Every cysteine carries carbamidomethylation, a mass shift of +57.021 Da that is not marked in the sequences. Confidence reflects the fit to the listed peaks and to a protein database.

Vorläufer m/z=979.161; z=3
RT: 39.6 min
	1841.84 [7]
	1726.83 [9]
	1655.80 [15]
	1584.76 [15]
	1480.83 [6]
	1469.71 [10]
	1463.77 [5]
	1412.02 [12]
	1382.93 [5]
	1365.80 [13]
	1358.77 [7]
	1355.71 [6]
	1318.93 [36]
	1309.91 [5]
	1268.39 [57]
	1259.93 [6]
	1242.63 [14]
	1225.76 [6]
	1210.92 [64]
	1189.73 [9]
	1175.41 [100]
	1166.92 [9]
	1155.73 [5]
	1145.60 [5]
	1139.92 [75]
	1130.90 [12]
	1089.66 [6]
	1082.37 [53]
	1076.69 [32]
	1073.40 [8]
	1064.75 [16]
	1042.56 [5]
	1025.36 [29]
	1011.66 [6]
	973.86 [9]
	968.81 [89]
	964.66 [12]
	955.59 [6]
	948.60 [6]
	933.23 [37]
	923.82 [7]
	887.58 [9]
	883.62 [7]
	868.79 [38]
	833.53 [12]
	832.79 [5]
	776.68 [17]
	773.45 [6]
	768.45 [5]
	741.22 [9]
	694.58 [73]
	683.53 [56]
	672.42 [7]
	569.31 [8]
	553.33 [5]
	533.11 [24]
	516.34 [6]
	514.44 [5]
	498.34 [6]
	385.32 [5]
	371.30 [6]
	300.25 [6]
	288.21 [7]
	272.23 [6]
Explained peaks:
y22++ 1175.41
y18++ 968.81
y21++ 1139.92
y6 694.58
y23++ 1210.92
y24++ 1268.39
y12++ 683.53
y20++ 1082.37
y16++ 868.79
y17++ 933.23
y25++ 1318.93
y19++ 1025.36
y9++ 533.11
y14++ 776.68
y9 1064.75
y12 1365.80
y27++ 1412.02
y21-H2O++ 1130.90
y13++ 741.22
b9 887.58
b6-H2O 569.31
b5-H2O 498.34
y8-NH3 948.60
b8 773.45
y3 371.30
b5 516.34
y13 1480.83
b3 300.25
y25-H2O++ 1309.91
y13-NH3 1463.77
First choice: LGETDAADNLAEALADGEDVRDPLLVPR
Match confidence: high
Modified residues: none
Molecular formula: C124H203N35O47
Observed mass: 2934.461 Da

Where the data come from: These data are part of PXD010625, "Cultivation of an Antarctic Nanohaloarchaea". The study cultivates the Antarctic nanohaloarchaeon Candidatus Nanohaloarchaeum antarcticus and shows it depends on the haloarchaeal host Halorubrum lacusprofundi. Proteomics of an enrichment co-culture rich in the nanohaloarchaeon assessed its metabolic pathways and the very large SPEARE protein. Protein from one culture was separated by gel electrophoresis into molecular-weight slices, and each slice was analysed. Sample details: run type: fraction series; organism: Candidatus Nanohaloarchaeum antarcticus with Halorubrum lacusprofundi (enrichment co-culture); material: cells (whole cell protein extract); extract: SDS-PAGE gel slice, in-gel trypsin digest; fraction: gel slice below 52 kDa. enzyme=trypsin. The spectra were recorded on Orbitrap Fusion Lumos. Fragments were measured at unit resolution, so match them within 0.5 m/z.